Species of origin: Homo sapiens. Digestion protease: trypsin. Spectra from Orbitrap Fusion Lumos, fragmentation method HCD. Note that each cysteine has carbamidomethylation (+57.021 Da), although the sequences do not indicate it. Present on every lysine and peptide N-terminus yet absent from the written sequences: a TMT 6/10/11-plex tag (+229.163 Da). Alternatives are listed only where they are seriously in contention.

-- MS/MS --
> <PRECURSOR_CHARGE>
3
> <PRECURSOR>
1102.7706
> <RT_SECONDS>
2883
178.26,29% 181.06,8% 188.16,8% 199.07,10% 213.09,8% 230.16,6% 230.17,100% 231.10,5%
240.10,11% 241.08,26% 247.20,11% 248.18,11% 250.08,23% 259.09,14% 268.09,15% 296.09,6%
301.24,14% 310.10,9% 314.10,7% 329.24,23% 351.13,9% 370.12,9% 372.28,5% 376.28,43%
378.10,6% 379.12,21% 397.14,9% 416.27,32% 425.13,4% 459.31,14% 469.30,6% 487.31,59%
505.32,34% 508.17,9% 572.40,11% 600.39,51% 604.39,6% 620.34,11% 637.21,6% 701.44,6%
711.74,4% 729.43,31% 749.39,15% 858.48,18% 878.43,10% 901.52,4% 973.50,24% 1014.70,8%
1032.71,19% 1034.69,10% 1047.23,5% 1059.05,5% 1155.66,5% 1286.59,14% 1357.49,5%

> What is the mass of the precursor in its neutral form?
Subtract 1.00728 from the m/z and multiply the result by 3: 3305.290 Da.

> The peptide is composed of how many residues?
23 residues long.

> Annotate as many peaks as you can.
376.28: y(1), 505.32: y(2), 620.34: y(3), 749.39: y(4), 878.43: y(5), 329.24: b(1), 416.27: b(2), 487.31: b(3), 600.39: b(4), 729.43: b(5), 858.48: b(6), 973.50: b(7), 469.30: b(3)-H2O, 1286.59: b(10)-CH4SO, 301.24: a(1), 459.31: a(3), 572.40: a(4), 701.44: a(5), 231.10: int EE-CO, 241.08: int EE-H2O, 259.09: int EE, 378.10: int DM[Oxidation]D, 230.17: tag ion

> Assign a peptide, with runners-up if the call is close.
1) VSALEEDM[Oxidation]DDVES[Phospho]S[Phospho]EEEEEEDEK: 99%

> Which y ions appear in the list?
y1, y2, y3, y4 and y5.